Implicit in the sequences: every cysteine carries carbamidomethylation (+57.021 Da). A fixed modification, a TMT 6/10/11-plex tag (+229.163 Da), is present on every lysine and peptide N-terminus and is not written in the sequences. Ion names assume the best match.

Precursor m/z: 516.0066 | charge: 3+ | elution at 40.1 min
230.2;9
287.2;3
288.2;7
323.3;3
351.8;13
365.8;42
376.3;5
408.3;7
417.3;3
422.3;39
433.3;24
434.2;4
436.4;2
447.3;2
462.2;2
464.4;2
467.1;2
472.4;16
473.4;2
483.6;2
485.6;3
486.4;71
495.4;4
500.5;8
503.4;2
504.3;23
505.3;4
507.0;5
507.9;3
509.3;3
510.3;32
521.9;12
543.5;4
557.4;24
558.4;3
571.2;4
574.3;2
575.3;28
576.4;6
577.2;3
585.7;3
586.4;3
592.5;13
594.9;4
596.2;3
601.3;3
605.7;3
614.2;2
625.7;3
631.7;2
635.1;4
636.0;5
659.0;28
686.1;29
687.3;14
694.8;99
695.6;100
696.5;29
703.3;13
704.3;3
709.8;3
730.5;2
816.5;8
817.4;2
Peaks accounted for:
376.3	y1
433.3	y2
504.3	y3
575.3	y4
288.2	y4^2
703.3	y5
816.5	y6
730.5	b2
365.8	b2^2
422.3	b3^2
486.4	b4^2
521.9	b5^2
557.4	b6^2
510.3	precursor-H2O^3
434.2	y2 iso1
505.3	y3 iso1
576.4	y4 iso1
704.3	y5 iso1
817.4	y6 iso1
Proposed sequence: KE[Methyl]LQAAGK
Conf.: 0.90
Formula: C61[13C]12H127N14[15N]3O18 | Error: +7.8 ppm | Explained intensity: 43% | Bond coverage: 6 of 7 | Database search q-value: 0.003 | Protein: Glucose-6-phosphate isomerase (GPI, P06744) | Location: 447-454 | Species: Homo sapiens | Precursor neutral mass: 1544.998 Da

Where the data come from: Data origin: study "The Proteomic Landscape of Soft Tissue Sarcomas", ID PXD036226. Species: Homo sapiens. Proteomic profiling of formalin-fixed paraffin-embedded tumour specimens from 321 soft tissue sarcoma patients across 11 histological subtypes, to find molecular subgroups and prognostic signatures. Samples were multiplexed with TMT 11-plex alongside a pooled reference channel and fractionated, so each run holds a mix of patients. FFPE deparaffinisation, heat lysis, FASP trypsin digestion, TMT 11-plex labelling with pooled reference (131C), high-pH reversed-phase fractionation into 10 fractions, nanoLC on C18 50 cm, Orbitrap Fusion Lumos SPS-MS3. The sample: material: formalin-fixed paraffin-embedded tumour tissue; clinical group: soft tissue sarcoma; mixed: 10 sarcoma patient samples plus pooled reference; fraction: high-pH fraction 05. Protease used: trypsin. Which instrument and fragmentation? Orbitrap Fusion Lumos and CID. Fragment tolerance: 0.5 m/z.